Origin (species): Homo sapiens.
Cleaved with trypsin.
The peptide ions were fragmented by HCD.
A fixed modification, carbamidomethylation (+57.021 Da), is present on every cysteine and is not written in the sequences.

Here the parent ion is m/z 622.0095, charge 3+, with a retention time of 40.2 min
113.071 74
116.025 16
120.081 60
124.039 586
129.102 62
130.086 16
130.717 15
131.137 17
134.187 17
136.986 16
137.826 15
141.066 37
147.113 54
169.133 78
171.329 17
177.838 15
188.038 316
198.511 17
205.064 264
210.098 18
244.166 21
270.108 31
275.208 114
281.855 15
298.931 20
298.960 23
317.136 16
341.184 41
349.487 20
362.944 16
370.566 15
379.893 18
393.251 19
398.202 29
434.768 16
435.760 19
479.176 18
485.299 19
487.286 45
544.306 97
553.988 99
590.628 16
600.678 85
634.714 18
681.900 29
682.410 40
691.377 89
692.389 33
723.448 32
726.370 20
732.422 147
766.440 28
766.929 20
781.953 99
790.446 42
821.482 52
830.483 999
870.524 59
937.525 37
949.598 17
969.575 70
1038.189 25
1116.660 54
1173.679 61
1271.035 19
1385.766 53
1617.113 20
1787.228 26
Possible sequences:
#1 GM[Oxidation]PVTARVVFVFGPDKK (0.99)
Bonds covered: 10 of 16
Source protein: Peroxiredoxin-6 (PRDX6, P30041)
Location: 126-142
Explained peaks: F immonium at 120.081, y1-H2O at 129.102, y1-NH3 at 130.086, b2-CH4SO at 141.066, y1 at 147.113, b2 at 205.064, int(GPD) at 270.108, y2 at 275.208, int(PDK) at 341.184, int(GPDK) at 398.202, y4 at 487.286, y5 at 544.306, y15^3 at 553.988, p-CH4SO^3 at 600.678, y12^2 at 681.900, y6 at 691.377, y13^2 at 732.422, y14^2 at 781.953, y7 at 790.446, y15-H2O^2 at 821.482, y15^2 at 830.483